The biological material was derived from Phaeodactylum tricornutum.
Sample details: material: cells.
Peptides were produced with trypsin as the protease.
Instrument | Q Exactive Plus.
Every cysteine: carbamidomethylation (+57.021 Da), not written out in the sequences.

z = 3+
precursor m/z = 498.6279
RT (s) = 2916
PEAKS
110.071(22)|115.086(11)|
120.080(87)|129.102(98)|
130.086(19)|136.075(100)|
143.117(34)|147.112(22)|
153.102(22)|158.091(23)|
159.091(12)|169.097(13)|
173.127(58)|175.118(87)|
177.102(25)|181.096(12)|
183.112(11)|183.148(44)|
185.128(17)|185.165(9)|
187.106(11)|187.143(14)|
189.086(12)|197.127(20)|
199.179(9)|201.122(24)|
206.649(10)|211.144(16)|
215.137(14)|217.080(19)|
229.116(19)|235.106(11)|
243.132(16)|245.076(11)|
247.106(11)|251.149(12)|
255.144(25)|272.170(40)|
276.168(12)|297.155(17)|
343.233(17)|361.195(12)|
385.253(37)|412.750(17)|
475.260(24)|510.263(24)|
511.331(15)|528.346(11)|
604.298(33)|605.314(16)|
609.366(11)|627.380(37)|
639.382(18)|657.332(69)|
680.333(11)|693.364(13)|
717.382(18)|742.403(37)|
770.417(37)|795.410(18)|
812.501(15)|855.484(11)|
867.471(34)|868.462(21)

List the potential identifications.
KLTPAQLDEILPR
ID confidence: almost certain, 99%

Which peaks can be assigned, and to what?
y1+ = 175.118, y2+ = 272.170, y3+ = 385.253, y5+ = 627.380, y6+ = 742.403, y7+ = 855.484, b3+ = 343.233, b6+ = 639.382, y1-NH3+ = 158.091, y2-NH3+ = 255.144, y5-H2O+ = 609.366, internal PAQ = 297.155

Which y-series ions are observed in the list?
y1, y2, y3, y5, y6 and y7.

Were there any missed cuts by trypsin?
1 skipped, after K1.

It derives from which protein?
P-type Ca(2+) transporter (ATPase1-2B, B7FU88), residues 691 to 703.

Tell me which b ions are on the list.
b3 and b6.